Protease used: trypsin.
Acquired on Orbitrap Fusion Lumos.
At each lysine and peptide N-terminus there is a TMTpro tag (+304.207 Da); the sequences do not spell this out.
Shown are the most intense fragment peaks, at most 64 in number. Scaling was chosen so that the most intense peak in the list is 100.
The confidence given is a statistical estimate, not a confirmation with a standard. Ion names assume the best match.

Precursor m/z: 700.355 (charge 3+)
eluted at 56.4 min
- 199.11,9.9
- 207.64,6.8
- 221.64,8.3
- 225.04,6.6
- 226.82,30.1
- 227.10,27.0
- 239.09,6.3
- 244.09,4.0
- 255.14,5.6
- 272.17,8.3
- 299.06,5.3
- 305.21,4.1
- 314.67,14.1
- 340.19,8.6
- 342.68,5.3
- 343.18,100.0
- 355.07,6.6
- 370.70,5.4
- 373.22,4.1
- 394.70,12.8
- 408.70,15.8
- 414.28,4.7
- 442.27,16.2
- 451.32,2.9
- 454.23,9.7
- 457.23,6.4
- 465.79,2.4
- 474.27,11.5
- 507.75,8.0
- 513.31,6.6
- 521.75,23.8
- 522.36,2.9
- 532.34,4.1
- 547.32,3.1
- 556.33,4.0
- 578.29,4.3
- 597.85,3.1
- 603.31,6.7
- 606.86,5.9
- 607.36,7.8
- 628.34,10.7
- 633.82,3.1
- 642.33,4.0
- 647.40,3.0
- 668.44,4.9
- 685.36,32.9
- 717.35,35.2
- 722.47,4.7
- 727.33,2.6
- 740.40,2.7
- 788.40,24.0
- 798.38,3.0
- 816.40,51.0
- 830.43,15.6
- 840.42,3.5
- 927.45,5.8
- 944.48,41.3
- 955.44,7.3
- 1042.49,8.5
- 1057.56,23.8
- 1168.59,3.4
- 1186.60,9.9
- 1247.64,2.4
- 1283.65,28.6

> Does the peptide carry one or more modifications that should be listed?
No, none to report.

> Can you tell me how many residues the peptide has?
Its length is 16 residues.

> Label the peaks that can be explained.
272.17 [y2]; 373.22 [y3]; 474.27 [y4]; 603.31 [y5]; 717.35 [y6]; 830.43 [y7]; 944.48 [y8]; 1057.56 [y9]; 1186.60 [y10]; 1283.65 [y11]; 642.33 [y11²⁺]; 442.27 [b1]; 221.64 [b1²⁺]; 513.31 [b2]; 628.34 [b3]; 314.67 [b3²⁺]; 685.36 [b4]; 343.18 [b4²⁺]; 816.40 [b5]; 408.70 [b5²⁺]; 457.23 [b6²⁺]; 1042.49 [b7]; 521.75 [b7²⁺]; 578.29 [b8²⁺]; 255.14 [y2-NH3]; 927.45 [y8-NH3]; 1168.59 [y10-H2O]; 633.82 [y11-NH3²⁺]; 798.38 [b5-H2O]; 414.28 [a1]; 788.40 [a5]; 199.11 [int. TP]; 227.10 [int. PE]; 244.09 [int. NE]; 340.19 [int. PEI]; 454.23 [int. PEIN]; 305.21 [whole tag]

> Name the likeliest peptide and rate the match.
HADGMPEININETTPR - 99%

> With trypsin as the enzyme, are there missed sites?
No site was missed.

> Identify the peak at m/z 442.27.
The ion at m/z 442.27 is b1, corresponding to the first residue (H), charge 1+.

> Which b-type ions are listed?
b1, b2, b3, b4, b5, b6, b7 and b8.

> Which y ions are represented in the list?
y2, y3, y4, y5, y6, y7, y8, y9, y10 and y11.